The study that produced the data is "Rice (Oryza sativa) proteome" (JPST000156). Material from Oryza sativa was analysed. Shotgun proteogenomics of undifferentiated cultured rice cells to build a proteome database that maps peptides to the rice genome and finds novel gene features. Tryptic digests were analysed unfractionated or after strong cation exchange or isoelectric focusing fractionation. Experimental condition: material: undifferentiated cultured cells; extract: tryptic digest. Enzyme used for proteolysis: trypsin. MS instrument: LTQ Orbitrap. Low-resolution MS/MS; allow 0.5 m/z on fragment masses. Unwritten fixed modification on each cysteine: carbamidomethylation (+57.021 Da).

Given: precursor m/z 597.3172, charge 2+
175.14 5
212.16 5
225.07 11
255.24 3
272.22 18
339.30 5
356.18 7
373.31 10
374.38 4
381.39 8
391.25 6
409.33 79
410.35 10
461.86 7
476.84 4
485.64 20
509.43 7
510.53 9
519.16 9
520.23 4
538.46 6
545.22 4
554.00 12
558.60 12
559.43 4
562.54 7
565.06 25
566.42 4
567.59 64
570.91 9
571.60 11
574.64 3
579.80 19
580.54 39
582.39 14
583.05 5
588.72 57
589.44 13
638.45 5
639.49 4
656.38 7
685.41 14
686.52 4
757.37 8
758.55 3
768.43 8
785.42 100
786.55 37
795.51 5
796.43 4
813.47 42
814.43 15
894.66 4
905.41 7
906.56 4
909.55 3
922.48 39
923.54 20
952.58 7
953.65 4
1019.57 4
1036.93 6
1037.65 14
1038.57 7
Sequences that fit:
1. SHRKFEHPR | very strong
Modified residues: none | Share of listed intensity explained: 62% | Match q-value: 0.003 | Order not shown by the fragments: none
What each peak is:
| m/z | ion |
|---|---|
| 175.14 | y1 |
| 225.07 | b2 |
| 272.22 | y2 |
| 381.39 | b3 |
| 391.25 | y3-H2O |
| 409.33 | y3 |
| 410.35 | y3+i |
| 485.64 | y7²⁺ |
| 509.43 | b4 |
| 510.53 | b8²⁺ |
| 554.00 | y8²⁺ |
| 588.72 | parent-H2O²⁺ |
| 638.45 | b5-H2O |
| 656.38 | b5 |
| 685.41 | y5 |
| 686.52 | y5+i |
| 768.43 | b6-NH3 |
| 785.42 | b6 |
| 786.55 | b6+i |
| 795.51 | y6-H2O |
| 813.47 | y6 |
| 814.43 | y6+i |
| 905.41 | b7-NH3 |
| 906.56 | b7-NH3+i |
| 922.48 | b7 |
| 923.54 | b7+i |
| 952.58 | y7-NH3 |
| 953.65 | y7-NH3+i |
| 1019.57 | b8 |